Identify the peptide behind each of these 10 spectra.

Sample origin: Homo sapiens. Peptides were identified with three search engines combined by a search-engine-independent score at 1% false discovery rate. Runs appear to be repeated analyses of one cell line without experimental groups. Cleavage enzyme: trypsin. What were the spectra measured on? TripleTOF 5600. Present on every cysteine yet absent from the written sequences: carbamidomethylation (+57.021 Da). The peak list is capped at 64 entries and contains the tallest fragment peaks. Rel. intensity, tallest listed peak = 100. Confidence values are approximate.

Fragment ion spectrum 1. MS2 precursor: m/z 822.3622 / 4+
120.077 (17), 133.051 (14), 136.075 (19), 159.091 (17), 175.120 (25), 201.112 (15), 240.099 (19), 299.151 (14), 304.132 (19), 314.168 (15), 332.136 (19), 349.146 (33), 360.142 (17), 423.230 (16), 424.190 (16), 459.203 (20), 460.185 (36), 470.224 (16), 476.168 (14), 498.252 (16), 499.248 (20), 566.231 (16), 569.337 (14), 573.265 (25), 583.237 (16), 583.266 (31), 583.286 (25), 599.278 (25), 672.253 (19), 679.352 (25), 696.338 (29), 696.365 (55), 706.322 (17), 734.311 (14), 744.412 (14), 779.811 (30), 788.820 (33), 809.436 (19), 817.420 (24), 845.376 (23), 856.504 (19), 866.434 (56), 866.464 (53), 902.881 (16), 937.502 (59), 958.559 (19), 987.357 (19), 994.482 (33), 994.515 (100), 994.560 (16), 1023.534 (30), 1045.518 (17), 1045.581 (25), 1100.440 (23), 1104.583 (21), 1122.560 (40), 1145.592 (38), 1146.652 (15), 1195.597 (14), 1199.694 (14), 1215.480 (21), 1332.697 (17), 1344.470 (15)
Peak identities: 136.08 = imm(Y) | 175.12 = y1+ | 349.15 = b3+ | 423.23 = y3+ | 459.20 = b4-H2O+ | 460.19 = b4-NH3+ | 566.23 = y4-NH3+ | 573.27 = b5-NH3+ | 583.27 = y4+ | 696.34 = y5+ | 779.81 = b14-H2O++ | 788.82 = b14++ | 809.44 = y6+ | 845.38 = b15++ | 866.46 = y7+ | 902.88 = b16++ | 937.50 = y8+ | 994.52 = y9+ | 1104.58 = y10-H2O+ | 1122.56 = y10+
Best candidate: QGYQLAEDGHTCTDIDECAQGAGILCTFR
Probability: 90%
Modifications: only the fixed ones | Calculated monoisotopic mass: 3285.4125 Da | Bonds covered: 13 of 28 | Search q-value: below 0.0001 | Protein: Fibulin-2 (FBLN2, P98095) | Stretches of unproven order: Q1-Y3, Q4-D14, E17-A19, T27-F28

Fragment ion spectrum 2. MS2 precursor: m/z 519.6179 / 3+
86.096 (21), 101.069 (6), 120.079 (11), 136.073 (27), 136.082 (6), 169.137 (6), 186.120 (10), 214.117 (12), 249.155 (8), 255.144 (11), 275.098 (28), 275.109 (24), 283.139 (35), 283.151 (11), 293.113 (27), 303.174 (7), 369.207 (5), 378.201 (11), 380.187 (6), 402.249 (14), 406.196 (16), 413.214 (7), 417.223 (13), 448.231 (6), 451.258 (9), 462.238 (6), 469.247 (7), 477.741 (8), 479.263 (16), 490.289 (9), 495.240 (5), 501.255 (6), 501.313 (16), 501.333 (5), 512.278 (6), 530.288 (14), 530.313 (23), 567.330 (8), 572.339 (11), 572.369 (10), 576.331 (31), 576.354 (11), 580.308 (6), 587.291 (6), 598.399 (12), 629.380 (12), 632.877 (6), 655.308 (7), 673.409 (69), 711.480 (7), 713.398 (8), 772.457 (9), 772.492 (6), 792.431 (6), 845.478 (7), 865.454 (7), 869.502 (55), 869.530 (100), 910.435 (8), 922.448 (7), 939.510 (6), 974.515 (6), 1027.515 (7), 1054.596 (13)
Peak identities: 86.10 = imm(L/I) | 136.07 = imm(Y) | 275.10 = b2-H2O+ | 283.14 = int(PGQ) | 293.11 = b2+ | 303.17 = y2+ | 378.20 = a3+ | 402.25 = y3+ | 406.20 = b3+ | 479.26 = int(PGQPV) | 490.29 = y9-H2O++ | 501.31 = y4+ | 567.33 = y11-H2O++ | 576.33 = y11++ | 580.31 = int(PGQPVT) | 632.88 = y12++ | 673.41 = y6+ | 772.46 = y7+ | 869.53 = y8+ | 1054.60 = y10+
Best candidate: [Acetyl]-SYIPGQPVTAVVQR
Probability: 99%
Modifications: acetylation on the N-terminus | Calculated monoisotopic mass: 1555.8358 Da | Bonds covered: 9 of 13 | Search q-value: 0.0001 | Protein: Tax1-binding protein 3 (TAX1BP3, O14907) | Stretches of unproven order: S1-Y2, G5-Q6, T9-A10, Q13-R14

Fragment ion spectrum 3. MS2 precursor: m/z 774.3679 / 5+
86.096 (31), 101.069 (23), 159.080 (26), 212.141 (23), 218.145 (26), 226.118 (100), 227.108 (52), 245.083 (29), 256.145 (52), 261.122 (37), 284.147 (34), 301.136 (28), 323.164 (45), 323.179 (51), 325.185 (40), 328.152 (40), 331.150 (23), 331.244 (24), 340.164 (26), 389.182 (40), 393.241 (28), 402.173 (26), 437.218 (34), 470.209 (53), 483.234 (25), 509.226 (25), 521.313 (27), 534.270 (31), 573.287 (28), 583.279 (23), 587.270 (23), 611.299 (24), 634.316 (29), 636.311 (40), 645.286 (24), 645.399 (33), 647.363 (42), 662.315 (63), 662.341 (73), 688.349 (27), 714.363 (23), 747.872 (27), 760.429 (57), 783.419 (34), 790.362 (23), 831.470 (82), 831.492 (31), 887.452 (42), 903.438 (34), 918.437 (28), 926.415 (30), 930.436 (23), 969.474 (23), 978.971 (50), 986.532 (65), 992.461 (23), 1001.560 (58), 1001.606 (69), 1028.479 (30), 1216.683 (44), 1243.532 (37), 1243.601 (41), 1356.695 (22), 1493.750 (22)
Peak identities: 86.10 = imm(L/I) | 340.16 = b3+ | 437.22 = b4+ | 521.31 = y4+ | 534.27 = b5+ | 662.32 = b6+ | 783.42 = y6+ | 887.45 = b8+ | 969.47 = b9-NH3+ | 978.97 = y17++ | 986.53 = b9+ | 1243.53 = y10+
Best candidate: NPQPPQPQVPETPWADEGGSVYHLTDEDFDQFVK
Probability: 90%
Modifications: none | Calculated monoisotopic mass: 3866.7700 Da | Bonds covered: 10 of 33 | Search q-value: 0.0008 | Protein: Protein disulfide-isomerase A5 (PDIA5, Q14554) | Stretches of unproven order: N1-Q3, P7-Q8, P10-E17, G18-L24, T25-D28, F29-D30, Q31-K34

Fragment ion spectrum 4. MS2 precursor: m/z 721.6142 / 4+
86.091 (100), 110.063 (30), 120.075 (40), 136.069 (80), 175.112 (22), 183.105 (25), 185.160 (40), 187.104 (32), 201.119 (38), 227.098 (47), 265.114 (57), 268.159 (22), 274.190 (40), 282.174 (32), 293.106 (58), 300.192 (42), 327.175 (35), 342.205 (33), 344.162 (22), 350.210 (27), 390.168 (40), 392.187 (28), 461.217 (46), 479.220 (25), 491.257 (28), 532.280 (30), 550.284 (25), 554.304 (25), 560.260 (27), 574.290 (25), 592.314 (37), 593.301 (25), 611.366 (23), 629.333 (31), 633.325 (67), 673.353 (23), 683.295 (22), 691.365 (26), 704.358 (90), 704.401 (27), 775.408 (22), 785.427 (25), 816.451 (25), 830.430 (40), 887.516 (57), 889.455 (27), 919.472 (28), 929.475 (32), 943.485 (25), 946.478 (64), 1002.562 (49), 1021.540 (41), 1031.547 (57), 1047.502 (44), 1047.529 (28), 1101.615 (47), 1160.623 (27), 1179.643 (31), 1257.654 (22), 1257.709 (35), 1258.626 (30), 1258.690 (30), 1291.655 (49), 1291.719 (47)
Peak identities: 265.11 = a2+ | 274.19 = y2+ | 300.19 = int(SVI) | 344.16 = int(TGNA) | 390.17 = int(PEY) | 392.19 = b3+ | 479.22 = b4+ | 532.28 = y4+ | 629.33 = y12++ | 633.33 = y5+ | 673.35 = b6-H2O+ | 691.37 = b6+ | 704.36 = y6+ | 775.41 = y7+ | 889.46 = y8+ | 946.48 = y9+ | 1047.50 = y10+ | 1160.62 = y11+ | 1257.65 = y12+
Best candidate: YEVSVIPEYFSGPGTPLTGNAATEEVR
Probability: 85%
Modifications: none | Calculated monoisotopic mass: 2882.3974 Da | Bonds covered: 13 of 26 | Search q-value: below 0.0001 | Protein: Collagen alpha-1(XII) chain (COL12A1, Q99715) | Stretches of unproven order: Y1-V3, V5-I6, P7-T15, V26-R27

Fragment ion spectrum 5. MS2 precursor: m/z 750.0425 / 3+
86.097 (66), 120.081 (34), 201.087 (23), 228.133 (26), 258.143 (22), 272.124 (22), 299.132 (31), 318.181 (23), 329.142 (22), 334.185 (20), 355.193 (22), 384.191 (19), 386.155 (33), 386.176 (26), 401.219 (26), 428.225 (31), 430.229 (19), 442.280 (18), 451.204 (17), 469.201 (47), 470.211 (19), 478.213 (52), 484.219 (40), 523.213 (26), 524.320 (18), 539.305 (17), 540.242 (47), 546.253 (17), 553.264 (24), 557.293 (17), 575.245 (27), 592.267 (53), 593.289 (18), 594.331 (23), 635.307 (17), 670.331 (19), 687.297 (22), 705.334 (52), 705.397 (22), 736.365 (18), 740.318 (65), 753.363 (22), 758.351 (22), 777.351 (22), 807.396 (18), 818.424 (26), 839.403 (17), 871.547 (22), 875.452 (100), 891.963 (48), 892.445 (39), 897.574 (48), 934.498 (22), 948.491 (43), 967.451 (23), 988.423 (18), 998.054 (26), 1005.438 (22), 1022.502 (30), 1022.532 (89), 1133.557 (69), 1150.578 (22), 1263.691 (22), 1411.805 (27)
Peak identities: 86.10 = imm(L/I) | 120.08 = imm(F) | 272.12 = int(AEA) | 318.18 = y3+ | 329.14 = b3+ | 386.18 = b4+ | 469.20 = b5-H2O+ | 478.21 = y4+ | 540.24 = b6-H2O+ | 687.30 = b7+ | 705.33 = y6+ | 740.32 = b8-H2O+ | 758.35 = b8+ | 818.42 = y7+ | 839.40 = b9-H2O+ | 875.45 = y8+ | 967.45 = b10-H2O+ | 1022.50 = y9+ | 1133.56 = y10-NH3+ | 1150.58 = y10+
Best candidate: [Acetyl]-TANGTAEAVQIQFGLINCGNK
Probability: 90%
Modifications: acetylation on the N-terminus | Calculated monoisotopic mass: 2247.0954 Da | Bonds covered: 11 of 20 | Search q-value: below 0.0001 | Protein: Fascin (FSCN1, Q16658) | Stretches of unproven order: T1-N3, T5-E7, V9-I11, I16-N17, G19-K21

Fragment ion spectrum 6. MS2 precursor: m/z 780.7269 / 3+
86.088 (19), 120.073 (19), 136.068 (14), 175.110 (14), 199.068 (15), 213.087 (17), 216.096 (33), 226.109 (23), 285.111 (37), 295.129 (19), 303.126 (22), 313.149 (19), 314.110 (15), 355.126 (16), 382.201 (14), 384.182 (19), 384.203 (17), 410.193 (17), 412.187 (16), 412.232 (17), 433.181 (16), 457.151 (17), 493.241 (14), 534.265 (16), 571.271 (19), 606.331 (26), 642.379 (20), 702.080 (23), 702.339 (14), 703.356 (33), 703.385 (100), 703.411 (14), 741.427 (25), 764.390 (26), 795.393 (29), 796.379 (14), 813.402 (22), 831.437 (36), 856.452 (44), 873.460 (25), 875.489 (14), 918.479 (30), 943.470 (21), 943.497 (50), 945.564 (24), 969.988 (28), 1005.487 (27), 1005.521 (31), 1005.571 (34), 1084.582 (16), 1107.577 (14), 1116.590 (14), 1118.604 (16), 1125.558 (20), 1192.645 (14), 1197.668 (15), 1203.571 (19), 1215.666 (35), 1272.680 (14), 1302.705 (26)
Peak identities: 199.07 = b2-NH3+ | 216.10 = b2+ | 303.13 = b3+ | 384.18 = b4-H2O+ | 493.24 = y5+ | 606.33 = y6+ | 703.39 = y7+ | 764.39 = y16++ | 795.39 = b8-H2O+ | 796.38 = b8-NH3+ | 813.40 = b8+ | 831.44 = y8+ | 918.48 = y9+ | 969.99 = y20++ | 1005.49 = y10+ | 1118.60 = y11+ | 1125.56 = b12+
Best candidate: SQSVPGAWPGASPLSSQPLSGSSR
Probability: 90%
Modifications: none | Calculated monoisotopic mass: 2339.1506 Da | Bonds covered: 12 of 23 | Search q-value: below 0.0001 | Protein: Tensin-1 (TNS1, Q9HBL0) | Stretches of unproven order: S1-Q2, P5-W8, P9-S12, S20-R24

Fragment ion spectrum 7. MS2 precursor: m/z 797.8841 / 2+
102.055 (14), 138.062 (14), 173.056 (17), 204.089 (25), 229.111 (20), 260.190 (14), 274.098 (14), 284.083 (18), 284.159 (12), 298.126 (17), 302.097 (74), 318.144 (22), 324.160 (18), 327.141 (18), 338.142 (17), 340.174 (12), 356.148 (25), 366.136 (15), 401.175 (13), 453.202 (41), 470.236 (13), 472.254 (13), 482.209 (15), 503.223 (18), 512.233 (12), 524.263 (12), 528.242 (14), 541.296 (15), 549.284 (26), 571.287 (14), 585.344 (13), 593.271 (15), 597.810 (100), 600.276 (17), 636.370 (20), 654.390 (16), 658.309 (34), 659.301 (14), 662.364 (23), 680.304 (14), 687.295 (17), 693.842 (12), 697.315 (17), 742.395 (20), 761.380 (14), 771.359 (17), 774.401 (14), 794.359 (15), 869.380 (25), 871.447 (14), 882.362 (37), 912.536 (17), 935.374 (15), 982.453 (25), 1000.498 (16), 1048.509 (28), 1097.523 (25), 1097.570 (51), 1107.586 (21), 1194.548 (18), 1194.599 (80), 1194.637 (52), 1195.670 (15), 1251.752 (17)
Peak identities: 102.06 = imm(E) | 173.06 = b2+ | 274.10 = a3+ | 284.08 = b3-H2O+ | 302.10 = b3+ | 453.20 = int(PPEE) | 549.28 = y9++ | 597.81 = y10++ | 687.30 = int(PPEEFS) | 871.45 = y7+ | 1000.50 = y8+ | 1097.57 = y9+ | 1194.60 = y10+
Best candidate: DGEVPPEEFSTFIK
Probability: 90%
Modifications: none | Calculated monoisotopic mass: 1593.7563 Da | Bonds covered: 6 of 13 | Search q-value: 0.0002 | Protein: Peptidyl-prolyl cis-trans isomerase FKBP10 (FKBP10, Q96AY3) | Stretches of unproven order: D1-G2, E8-K14

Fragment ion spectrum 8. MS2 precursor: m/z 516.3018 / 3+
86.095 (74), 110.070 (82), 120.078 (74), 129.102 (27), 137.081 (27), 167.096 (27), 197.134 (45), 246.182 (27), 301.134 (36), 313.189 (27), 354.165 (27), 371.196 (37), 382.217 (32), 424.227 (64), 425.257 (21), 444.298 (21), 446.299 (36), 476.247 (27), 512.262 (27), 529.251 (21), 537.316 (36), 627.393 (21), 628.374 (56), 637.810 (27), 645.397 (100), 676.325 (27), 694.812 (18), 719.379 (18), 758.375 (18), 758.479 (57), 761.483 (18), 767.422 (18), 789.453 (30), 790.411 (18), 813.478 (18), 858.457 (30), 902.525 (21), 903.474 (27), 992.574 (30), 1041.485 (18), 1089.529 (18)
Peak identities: 86.10 = imm(L/I) | 129.10 = y1-H2O+ | 246.18 = y2+ | 313.19 = int(LQA) | 354.17 = b3-NH3+ | 371.20 = b3+ | 424.23 = b4-H2O+ | 446.30 = y4+ | 627.39 = y6-H2O+ | 628.37 = y6-NH3+ | 645.40 = y6+ | 758.48 = y7+ | 992.57 = y9+
Best candidate: ELQALYALQASIVK
Probability: 90%
Modifications: none | Calculated monoisotopic mass: 1545.8766 Da | Bonds covered: 6 of 13 | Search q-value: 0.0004 | Protein: Eukaryotic translation initiation factor 4 gamma 3 (EIF4G3, O43432) | Stretches of unproven order: E1-Q3, A4-L5, Y6-A7, Q9-A10, S11-I12, V13-K14

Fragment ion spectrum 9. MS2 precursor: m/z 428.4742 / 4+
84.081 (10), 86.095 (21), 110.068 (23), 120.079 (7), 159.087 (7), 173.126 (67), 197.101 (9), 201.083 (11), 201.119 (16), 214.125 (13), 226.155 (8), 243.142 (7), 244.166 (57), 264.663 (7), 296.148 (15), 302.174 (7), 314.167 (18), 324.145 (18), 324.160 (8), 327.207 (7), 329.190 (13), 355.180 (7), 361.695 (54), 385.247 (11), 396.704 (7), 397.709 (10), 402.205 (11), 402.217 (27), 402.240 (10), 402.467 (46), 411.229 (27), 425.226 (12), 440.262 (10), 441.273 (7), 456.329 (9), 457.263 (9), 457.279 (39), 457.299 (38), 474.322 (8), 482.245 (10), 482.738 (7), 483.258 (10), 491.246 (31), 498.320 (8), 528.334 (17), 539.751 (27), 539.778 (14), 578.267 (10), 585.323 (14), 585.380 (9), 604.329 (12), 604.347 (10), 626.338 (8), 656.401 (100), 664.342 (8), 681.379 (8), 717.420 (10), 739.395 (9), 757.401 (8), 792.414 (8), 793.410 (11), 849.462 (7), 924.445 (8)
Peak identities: 84.08 = imm(K-NH3) | 86.10 = imm(L/I) | 302.17 = b3+ | 324.16 = b6-NH3++ | 396.70 = b7++ | 491.25 = y4+ | 604.33 = y5+ | 664.34 = b6+ | 717.42 = y6+ | 792.41 = b7+
Best candidate: TLSHPQQMALLDQTK
Probability: 90%
Modifications: none | Calculated monoisotopic mass: 1709.8771 Da | Bonds covered: 6 of 14 | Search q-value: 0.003 | Protein: Talin-1 (TLN1, Q9Y490) | Stretches of unproven order: T1-S3, H4-Q6, M8-A9, D12-K15

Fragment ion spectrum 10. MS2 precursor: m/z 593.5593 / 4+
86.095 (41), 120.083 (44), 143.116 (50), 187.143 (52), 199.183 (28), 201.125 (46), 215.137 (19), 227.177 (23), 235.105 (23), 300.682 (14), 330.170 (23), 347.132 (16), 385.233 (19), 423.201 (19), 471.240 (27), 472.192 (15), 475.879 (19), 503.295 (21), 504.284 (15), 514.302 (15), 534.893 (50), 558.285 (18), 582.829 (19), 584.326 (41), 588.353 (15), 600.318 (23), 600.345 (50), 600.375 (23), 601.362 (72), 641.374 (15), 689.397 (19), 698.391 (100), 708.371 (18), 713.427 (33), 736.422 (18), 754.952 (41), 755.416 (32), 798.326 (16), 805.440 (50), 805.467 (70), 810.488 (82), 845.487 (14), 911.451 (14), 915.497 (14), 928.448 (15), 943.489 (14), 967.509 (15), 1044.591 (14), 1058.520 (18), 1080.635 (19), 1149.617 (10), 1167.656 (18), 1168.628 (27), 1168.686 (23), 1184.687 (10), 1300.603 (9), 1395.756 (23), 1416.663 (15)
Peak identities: 86.10 = imm(L/I) | 120.08 = imm(F) | 199.18 = a2+ | 227.18 = b2+ | 300.68 = y5++ | 503.30 = y4+ | 584.33 = b5+ | 600.35 = y5+ | 713.43 = y6+ | 810.49 = y7+ | 911.45 = b8-NH3+ | 928.45 = b8+
Best candidate: LLDIESQEELEDFPLPTVQR
Probability: 90%
Modifications: none | Calculated monoisotopic mass: 2370.1955 Da | Bonds covered: 7 of 19 | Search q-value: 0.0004 | Protein: Epidermal growth factor receptor kinase substrate 8-like protein 2 (EPS8L2, Q9H6S3) | Stretches of unproven order: D3-E5, S6-E8, E9-F13, T17-R20